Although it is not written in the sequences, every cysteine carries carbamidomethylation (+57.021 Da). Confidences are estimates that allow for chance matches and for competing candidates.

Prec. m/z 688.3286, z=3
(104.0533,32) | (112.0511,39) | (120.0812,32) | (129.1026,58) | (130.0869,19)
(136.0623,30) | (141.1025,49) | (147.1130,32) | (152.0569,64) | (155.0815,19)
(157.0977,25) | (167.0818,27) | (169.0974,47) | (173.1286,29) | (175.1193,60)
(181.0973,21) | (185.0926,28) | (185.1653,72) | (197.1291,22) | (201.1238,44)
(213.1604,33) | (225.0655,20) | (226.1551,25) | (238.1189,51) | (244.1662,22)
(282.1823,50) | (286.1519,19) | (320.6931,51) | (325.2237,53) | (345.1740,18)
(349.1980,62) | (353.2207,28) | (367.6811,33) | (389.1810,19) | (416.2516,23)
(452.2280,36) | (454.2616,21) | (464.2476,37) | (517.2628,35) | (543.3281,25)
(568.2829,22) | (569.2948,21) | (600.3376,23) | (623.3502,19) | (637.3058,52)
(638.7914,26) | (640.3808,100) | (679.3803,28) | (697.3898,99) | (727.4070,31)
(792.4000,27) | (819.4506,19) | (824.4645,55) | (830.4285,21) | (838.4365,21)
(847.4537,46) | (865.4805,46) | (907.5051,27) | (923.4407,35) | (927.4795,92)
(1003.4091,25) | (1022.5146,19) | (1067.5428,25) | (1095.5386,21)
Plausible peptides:
1. REGPQS[+79.9663]PLLT[+79.9663]PSPGPLTR	99%
Formula: C83H141N25O32P2
Error: -0.5 ppm
Explained intensity: 23%
Interpreted peaks:
- y(1), 175.12
- b(2), 286.15
- y(6)²⁺, 320.69
- b(7)-H3PO4²⁺, 367.68
- y(5), 543.33
- b(5), 568.28
- y(6)-NH3, 623.35
- b(6)-H3PO4, 637.31
- y(6), 640.38
- y(7), 727.41
- y(8), 824.46
- b(8)-H3PO4, 847.45
- y(9)-H3PO4, 907.51

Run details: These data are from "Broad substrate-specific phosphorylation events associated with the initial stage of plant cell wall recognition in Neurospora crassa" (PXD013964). The material is from Neurospora crassa. The sample: strain: FGSC 2489; genotype: wild type; medium: Vogel's salts, pre-grown on 2% sucrose; treatment: D-xylose; dose: 2 mM; time: 2 minute; extract: IMAC phosphopeptide enrichment. MS instrument: Q Exactive.